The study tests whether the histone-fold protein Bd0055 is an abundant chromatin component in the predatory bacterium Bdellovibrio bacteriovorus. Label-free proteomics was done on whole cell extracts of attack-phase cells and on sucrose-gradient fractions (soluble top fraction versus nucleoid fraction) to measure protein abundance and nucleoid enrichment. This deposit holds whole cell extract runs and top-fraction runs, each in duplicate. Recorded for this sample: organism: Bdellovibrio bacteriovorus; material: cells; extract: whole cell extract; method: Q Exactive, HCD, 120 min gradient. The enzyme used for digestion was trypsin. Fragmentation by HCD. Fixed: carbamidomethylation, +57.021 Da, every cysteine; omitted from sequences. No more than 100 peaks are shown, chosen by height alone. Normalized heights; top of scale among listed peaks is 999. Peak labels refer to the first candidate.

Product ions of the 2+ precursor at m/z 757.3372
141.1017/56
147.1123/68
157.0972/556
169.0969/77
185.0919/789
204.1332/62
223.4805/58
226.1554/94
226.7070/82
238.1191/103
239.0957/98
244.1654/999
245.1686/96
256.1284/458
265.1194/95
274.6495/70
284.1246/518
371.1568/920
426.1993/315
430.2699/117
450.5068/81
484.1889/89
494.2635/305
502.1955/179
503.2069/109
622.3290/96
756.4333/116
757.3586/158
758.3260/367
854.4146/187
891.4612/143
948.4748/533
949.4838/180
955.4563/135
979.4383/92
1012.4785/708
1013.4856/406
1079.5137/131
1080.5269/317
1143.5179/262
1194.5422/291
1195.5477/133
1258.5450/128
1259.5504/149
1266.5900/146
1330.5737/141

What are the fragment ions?
371.16 -> b4 | 185.09 -> b2 | 1012.48 -> y9 | 157.10 -> a2 | 948.47 -> y9-CH4SO | 284.12 -> internal-PAD | 256.13 -> b3 | 1013.49 -> y9 iso1 | 494.26 -> y4 | 1194.54 -> y11-CH4SO | 1143.52 -> y10 | 854.41 -> y7 | 949.48 -> y9-CH4SO iso1 | 502.20 -> b5 | 1259.55 -> y11 iso1 | 891.46 -> y8-CH4SO | 955.46 -> y8 | 1195.55 -> y11-CH4SO iso1 | 1079.51 -> y10-CH4SO | 1258.55 -> y11 | 238.12 -> b3-H2O | 484.19 -> b5-H2O | 169.10 -> internal-PA | 147.11 -> y1 | 141.10 -> internal-PA-CO

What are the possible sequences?
SPADMGTTMQSM[Oxidation]LK
Certainty: 98%

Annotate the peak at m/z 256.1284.
m/z 256.1284: b3, the first 3 residues (SPA), charge 1+.

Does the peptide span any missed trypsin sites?
None present.

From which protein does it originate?
Succinate--CoA ligase [ADP-forming] subunit alpha (sucD, A0A1Z3N3Y4, Bdellovibrio bacteriovorus), residues 276 to 289.